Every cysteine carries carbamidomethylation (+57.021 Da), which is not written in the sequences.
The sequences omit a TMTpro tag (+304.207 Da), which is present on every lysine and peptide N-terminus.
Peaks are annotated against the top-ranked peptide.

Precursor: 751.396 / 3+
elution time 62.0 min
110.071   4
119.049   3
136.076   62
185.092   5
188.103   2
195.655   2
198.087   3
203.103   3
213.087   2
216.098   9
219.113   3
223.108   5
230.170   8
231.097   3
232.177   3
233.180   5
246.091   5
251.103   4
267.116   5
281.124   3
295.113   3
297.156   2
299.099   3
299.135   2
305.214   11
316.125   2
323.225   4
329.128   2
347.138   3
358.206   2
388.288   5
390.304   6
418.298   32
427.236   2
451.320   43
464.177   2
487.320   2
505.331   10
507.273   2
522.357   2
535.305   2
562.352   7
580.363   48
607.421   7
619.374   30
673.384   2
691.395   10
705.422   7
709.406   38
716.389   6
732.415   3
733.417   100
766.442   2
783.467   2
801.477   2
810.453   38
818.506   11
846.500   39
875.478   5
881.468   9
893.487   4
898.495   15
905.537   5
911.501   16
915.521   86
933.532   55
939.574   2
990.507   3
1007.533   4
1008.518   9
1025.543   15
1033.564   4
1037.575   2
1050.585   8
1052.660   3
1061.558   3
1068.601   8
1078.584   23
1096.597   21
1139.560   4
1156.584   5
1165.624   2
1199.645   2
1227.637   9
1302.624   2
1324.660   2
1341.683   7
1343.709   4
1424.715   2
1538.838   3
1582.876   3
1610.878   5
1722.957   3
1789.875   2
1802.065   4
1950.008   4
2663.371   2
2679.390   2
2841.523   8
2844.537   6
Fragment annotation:
mz,ion
136.076,Y immonium
185.092,internal TT-H2O
188.103,internal NT-CO
198.087,internal NT-H2O
203.103,internal TT
213.087,internal TE-H2O
216.098,internal NT
223.108,internal SY-CO
231.097,internal TE
246.091,internal MN
251.103,internal SY
267.116,internal YM-CO
295.113,internal YM
305.214,whole tag
316.125,internal SNN
329.128,internal MNT-H2O
347.138,internal MNT
390.304,a1
418.298,b1
451.320,y1
487.320,b2-H2O
505.331,b2
562.352,y2-H2O
580.363,y2
619.374,b3
691.395,y3-H2O
705.422,a4
709.406,y3
716.389,b4-NH3
733.417,b4
810.453,y4
818.506,a5
846.500,b5
893.487,y5-H2O
905.537,a6
911.501,y5
915.521,b6-H2O
933.532,b6
1007.533,y6-H2O
1008.518,y6-NH3
1025.543,y6
1068.601,a7
1078.584,b7-H2O
1096.597,b7
1139.560,y7-NH3
1156.584,y7
1199.645,a8
1227.637,b8
1302.624,y8-NH3
1324.660,b9-NH3
1341.683,b9
1424.715,b10-H2O
Sequence: ISNNLSYMNTTEEK, secure
PTMs: only the fixed ones | Molecular formula: C84[13C]14H160N20[15N]4O33S | Theoretical neutral mass: 2251.1651 Da | Bond coverage: 13 of 13 | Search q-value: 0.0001 | Measured neutral mass: 2251.166 Da

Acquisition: This sample is of Rattus norvegicus origin. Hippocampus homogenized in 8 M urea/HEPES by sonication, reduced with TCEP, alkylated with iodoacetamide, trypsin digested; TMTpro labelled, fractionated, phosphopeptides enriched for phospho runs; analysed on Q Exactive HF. Conditions of this sample: material: hippocampus; time: aged (70 weeks old at start); tmt mix: ethanol gavage and water gavage rats; fraction: 3. Protein digestion was performed with trypsin. Measurements were performed with Q Exactive HF as the instrument.